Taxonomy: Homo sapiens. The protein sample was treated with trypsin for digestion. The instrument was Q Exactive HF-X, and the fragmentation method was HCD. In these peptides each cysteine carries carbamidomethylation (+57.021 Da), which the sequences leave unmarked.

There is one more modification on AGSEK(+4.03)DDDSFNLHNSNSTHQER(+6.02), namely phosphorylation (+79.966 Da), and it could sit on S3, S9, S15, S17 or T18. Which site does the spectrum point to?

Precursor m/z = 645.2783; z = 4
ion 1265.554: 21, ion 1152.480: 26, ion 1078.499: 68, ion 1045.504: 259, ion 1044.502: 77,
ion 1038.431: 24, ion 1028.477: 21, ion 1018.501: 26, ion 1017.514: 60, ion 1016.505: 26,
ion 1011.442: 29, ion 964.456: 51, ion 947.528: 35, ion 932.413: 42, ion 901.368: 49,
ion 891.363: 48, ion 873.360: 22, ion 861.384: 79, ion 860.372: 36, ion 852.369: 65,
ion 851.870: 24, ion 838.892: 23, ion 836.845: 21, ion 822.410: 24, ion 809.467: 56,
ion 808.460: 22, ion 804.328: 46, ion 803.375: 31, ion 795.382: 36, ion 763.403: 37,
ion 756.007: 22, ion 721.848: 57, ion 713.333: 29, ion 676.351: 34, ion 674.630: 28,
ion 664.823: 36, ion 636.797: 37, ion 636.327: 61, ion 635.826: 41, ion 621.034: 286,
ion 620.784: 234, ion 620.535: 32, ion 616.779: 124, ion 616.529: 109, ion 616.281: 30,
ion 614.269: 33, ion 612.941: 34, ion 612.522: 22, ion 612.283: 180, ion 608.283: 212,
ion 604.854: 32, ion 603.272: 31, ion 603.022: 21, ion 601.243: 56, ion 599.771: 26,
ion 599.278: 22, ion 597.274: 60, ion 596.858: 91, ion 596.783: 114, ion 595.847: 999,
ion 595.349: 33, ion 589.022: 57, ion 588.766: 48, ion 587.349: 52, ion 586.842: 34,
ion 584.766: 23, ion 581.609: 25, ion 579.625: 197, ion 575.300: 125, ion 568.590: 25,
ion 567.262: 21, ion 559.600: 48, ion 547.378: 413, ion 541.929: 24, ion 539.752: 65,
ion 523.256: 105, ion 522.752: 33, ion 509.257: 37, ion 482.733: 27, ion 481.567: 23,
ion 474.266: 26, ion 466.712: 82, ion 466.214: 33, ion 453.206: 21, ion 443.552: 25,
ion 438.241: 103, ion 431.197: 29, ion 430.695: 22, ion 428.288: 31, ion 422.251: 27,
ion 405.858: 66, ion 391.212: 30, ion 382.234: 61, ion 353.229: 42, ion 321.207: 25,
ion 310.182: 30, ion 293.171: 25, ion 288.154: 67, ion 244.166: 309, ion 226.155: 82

ion(s): y14^3 at 559.600, y17^3 at 674.630 and y17^2 at 1011.442 | fits: S3 | does not fit: S9. y10^3 at 405.858, y10^2 at 608.283 and y9 at 1078.499 can be matched with the modification on S3, but not with it on S15. Compatible with y10^3 at 405.858, y10^2 at 608.283 and y9 at 1078.499: S3. Not compatible: S17. The modification lies on S3, hence AGS(+79.97)EK(+4.03)DDDSFNLHNSNSTHQER(+6.02).

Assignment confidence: fairly confident, 95%
Labelled peaks: {"y2": 310.182, "y3": 438.241, "y4": 575.300, "y4^2": 288.154, "y5": 676.351, "y8": 964.456, "y8^2": 482.733, "y9": 1078.499, "y9^2": 539.752, "y10^2": 608.283, "y10^3": 405.858, "y11^2": 664.823, "y11^3": 443.552, "y12^2": 721.848, "y12^3": 481.567, "y13^2": 795.382, "y14^2": 838.892, "y14^3": 559.600, "y17^2": 1011.442, "y17^3": 674.630, "y10-18^2": 599.278, "y10-17^2": 599.771, "y12-17^2": 713.333, "b8-98": 804.328, "b9-98": 891.363, "b10-98": 1038.431, "b11-98": 1152.480, "b12-98": 1265.554, "prec-98^4": 620.784, "prec-98^4 isotope": 621.034}